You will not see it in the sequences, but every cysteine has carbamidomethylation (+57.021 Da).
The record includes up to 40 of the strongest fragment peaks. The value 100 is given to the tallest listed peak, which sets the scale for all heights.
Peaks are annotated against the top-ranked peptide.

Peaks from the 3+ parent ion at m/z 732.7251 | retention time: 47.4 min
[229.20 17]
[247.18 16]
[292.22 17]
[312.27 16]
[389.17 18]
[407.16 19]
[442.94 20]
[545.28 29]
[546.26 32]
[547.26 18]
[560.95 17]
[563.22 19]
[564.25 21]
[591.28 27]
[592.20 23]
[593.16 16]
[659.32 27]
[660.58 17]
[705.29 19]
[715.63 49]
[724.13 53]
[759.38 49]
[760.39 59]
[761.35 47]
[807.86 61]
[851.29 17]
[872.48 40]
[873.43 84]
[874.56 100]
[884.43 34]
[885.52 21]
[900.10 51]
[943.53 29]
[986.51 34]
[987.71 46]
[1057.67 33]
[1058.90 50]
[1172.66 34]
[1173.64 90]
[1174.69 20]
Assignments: b6(2+) at 292.22 | b3 at 312.27 | y7(2+) at 442.94 | b14(2+) at 705.29 | y12(2+) at 715.63 | y13(2+) at 759.38 | y14(2+) at 807.86 | y15(2+) at 851.29 | y7 at 884.43 | y7 iso1 at 885.52
Top candidate: VVLSPSPSPDDAFPLIEREK (confidence 0.90)
Modified residues: none
Elemental formula: C99H158N24O32
Backbone bonds with an ion: 7 of 19
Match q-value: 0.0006
Taxon: Bacillus subtilis
Residues the ladder does not order: V1-L3, S4-P5, P9-F13, L15-K20

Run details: The sample under study is from Bacillus subtilis subsp. subtilis NCIB 3610 = ATCC 6051 = DSM 10. Recorded for this sample: strain: NCIB 3610; material: pellicle biofilm cells; time: 32 h. The peptides result from digestion with trypsin. MS/MS fragmentation: HCD. The fragment scans are low resolution (about ±0.5 m/z).